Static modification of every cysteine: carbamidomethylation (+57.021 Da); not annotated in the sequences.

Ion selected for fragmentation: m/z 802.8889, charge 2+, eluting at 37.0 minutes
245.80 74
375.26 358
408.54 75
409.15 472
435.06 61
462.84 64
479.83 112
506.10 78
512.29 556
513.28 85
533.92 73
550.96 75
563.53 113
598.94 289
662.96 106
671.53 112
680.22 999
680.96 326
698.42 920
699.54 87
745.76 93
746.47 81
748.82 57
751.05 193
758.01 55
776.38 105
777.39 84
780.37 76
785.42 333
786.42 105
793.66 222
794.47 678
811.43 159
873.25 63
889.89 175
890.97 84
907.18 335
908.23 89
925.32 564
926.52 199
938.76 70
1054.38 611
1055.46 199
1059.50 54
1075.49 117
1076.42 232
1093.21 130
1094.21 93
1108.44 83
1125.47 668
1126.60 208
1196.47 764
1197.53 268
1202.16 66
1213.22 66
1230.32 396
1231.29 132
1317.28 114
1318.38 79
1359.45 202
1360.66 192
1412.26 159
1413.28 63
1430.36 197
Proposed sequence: NMYAAENIWHSIR
Match probability: 0.99
Elemental formula: C71H105N21O20S
Mass error: +4.2 ppm
Cleavages seen: 12 of 12
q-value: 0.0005
From protein: Aldehyde-alcohol dehydrogenase (C8U37_1337, A0A2T5I843)
Measured neutral mass: 1603.763 Da
Fragment assignments: 245.80 [b2+], 375.26 [y3+], 409.15 [b3+], 479.83 [b4+], 512.29 [y4+], 513.28 [y4+ 13C], 533.92 [b5-NH3+], 550.96 [b5+], 563.53 [y9++], 598.94 [y10++], 680.22 [b6+ or y11++], 698.42 [y5+], 699.54 [y5+ 13C], 745.76 [y12++], 793.66 [p-H2O++], 811.43 [y6+], 907.18 [b8+], 908.23 [b8+ 13C], 925.32 [y7+], 926.52 [y7+ 13C], 1054.38 [y8+], 1055.46 [y8+ 13C], 1075.49 [b9-H2O+], 1076.42 [b9-NH3+], 1093.21 [b9+], 1094.21 [b9+ 13C], 1108.44 [y9-NH3+], 1125.47 [y9+], 1126.60 [y9+ 13C], 1196.47 [y10+], 1197.53 [y10+ 13C], 1213.22 [b10-NH3+], 1230.32 [b10+], 1231.29 [b10+ 13C], 1317.28 [b11+], 1318.38 [b11+ 13C], 1359.45 [y11+], 1430.36 [b12+]

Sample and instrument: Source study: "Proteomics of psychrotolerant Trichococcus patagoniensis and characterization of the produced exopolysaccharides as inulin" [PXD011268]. The sample was sourced from Trichococcus patagoniensis. Sample conditions: strain: DSM 18806T; material: cells; treatment: growth at 30 °C; extract: French press lysate, in-gel tryptic digest; fraction: gel slice a. Proteins were proteolysed with trypsin. Precursors were fragmented using CID; instrument: LTQ Orbitrap. MS2 resolution: low (0.5 m/z tolerance).